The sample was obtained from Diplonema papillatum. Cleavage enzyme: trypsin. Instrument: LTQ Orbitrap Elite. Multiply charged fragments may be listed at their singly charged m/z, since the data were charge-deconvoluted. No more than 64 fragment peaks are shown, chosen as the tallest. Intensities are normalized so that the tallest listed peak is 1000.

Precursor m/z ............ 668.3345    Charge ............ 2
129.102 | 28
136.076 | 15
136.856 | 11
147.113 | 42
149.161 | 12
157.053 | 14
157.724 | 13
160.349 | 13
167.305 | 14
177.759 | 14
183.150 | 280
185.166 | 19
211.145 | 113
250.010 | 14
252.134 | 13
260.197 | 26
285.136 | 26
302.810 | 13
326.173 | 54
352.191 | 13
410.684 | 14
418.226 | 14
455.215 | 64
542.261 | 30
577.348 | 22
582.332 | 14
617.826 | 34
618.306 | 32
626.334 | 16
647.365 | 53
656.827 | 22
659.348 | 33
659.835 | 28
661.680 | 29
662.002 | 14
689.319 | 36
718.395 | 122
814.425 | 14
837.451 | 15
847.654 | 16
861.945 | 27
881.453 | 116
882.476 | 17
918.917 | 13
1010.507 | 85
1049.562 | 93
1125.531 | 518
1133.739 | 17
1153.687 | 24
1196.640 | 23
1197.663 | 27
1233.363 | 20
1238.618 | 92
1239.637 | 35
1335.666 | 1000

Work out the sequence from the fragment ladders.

The precursor appears at m/z 668.3345 with charge 2+; its neutral mass is 1334.654 Da.

The y ladder begins at 19.018 (water plus a proton) and is read from the C-terminus:
y1 147.113: +128.095 = K
y2 260.197: +113.084 = L/I
y? 647.365: +387.168 = a gap that this step does not resolve
y? 718.395: +71.030 = A
y? 881.453: +163.058 = Y
y? 1010.507: +129.054 = E
y? 1125.531: +115.024 = D
y? 1238.618: +113.087 = L/I
Step from the final y ion to the whole peptide (MH+): 97.04 = P

b ladder from the N-terminus, baseline proton = 1.007:
b2 211.145: +210.138 = tentatively L/I + P, order unknown
b3 326.173: +115.028 = D
b4 455.215: +129.042 = E
b6 689.319: +234.104 = tentatively A + Y, or F + S, or H + P, order unknown

Sequence with mass gaps: PLDEYA[gap 387.168]LK. Each L may be isoleucine.

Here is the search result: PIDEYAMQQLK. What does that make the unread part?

387.168 Da is MQQ, whose residues add up to 387.158.
Calculated mass 1334.654 Da; observed 1334.654 Da.

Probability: 99%
Matched peaks: 1335.666: prec | 1125.531: y9 | 183.150: a2 | 718.395: y6 | 881.453: y7 | 211.145: b2 | 1238.618: y10 | 1010.507: y8 | 455.215: b4 | 326.173: b3 | 647.365: y5 | 147.113: y1 | 689.319: b6 | 129.102: y1-H2O | 260.197: y2 | 136.076: imm Y